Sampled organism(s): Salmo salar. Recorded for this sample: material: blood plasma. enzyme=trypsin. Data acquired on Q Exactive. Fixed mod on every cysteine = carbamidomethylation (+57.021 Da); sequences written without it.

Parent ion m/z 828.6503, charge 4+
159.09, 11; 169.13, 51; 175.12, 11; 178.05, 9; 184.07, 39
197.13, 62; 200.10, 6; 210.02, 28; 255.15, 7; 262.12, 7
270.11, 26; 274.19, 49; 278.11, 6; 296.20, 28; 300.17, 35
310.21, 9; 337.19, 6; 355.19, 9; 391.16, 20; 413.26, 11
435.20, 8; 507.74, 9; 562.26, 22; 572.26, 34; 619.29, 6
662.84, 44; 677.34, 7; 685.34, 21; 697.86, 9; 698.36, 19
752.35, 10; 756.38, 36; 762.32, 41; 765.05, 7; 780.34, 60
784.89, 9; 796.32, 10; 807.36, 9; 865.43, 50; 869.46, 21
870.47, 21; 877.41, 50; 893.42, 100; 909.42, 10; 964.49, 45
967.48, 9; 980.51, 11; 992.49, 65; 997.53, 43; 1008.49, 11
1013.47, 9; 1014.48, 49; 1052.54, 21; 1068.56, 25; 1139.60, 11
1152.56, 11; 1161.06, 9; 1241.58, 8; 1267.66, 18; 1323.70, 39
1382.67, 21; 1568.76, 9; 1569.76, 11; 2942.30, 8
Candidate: RFEEMSIVP[Oxidation]VVYNYWDQAAQIALHMER
Conf.: leaning, 65%
Next best: RFEEMSIVPVVYNYW[Oxidation]DQAAQIALHMER (doubtful, 20%)
The site of the modification is ambiguous.
Protein match: Complement C4 (LOC106573398, A0ABM3EVL7); Location: 830-856; Precursor neutral mass: 3310.572 Da
Annotation (top candidate):
b7 893.42
b8 992.49
b6 780.34
b16-NH3^2+ 1014.48
a8 964.49
y8 997.53
b6-H2O 762.32
y6 756.38
y4 572.26
y9 1068.56
b4 562.26
y12 1382.67
y7 isotope 870.47
y5 685.34
y7 869.46
y11 1267.66
y1 175.12
y8-NH3 980.51
y10 1139.60
immonium W 159.09
y26-NH3^2+ 1569.76
y13 1568.76
y13^2+ 784.89
y3 435.20
int. QA 200.10
int. YN 278.11